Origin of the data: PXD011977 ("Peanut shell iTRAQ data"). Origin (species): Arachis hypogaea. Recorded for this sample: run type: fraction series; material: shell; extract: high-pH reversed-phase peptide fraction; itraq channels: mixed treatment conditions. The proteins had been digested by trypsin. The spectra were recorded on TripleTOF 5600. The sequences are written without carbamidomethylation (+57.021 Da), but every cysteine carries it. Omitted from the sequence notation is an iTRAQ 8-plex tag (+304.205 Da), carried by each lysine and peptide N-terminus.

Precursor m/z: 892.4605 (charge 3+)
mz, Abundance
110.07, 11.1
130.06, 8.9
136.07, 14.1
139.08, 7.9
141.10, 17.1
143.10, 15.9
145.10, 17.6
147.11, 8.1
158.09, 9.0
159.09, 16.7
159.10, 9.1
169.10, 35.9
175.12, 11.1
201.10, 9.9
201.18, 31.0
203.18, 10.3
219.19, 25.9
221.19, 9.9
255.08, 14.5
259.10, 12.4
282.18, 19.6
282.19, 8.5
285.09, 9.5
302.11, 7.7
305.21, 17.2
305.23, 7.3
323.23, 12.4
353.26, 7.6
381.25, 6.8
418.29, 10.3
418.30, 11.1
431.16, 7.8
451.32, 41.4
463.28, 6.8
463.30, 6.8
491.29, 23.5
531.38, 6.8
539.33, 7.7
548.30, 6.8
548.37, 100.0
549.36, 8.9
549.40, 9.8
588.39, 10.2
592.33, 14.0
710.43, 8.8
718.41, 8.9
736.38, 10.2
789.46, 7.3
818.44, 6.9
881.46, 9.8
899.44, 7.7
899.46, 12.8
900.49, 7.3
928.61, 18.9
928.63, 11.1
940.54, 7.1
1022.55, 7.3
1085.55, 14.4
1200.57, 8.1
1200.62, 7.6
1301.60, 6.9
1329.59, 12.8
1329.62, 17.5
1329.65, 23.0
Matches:
1. WTGSYWDEFASLPAIVPK (99%)
Modifications: only the fixed ones
Chemical formula: C114[13C]14H187N27[15N]2O33
Theoretical neutral mass: 2674.4256 Da
Mass error: -24.6 ppm
Matched intensity: 34%
Backbone bonds with an ion: 9 of 17
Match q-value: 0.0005
Protein: PABS domain-containing protein (Ahy_A07g036094, A0A445CF80)
Position in protein: 112-129
Protein's organism: Arachis hypogaea
Residues the ladder does not order: T2-S4, F9-L12, P13-V16
Peak labels: 136.07 imm(Y), 159.09 imm(W), 381.25 internal PAIV, 451.32 y1, 463.30 a1, 491.29 b1, 548.37 y2, 736.38 b4, 881.46 b5-H2O, 899.46 b5, 928.61 y6, 1085.55 b6, 1200.57 b7, 1329.62 b8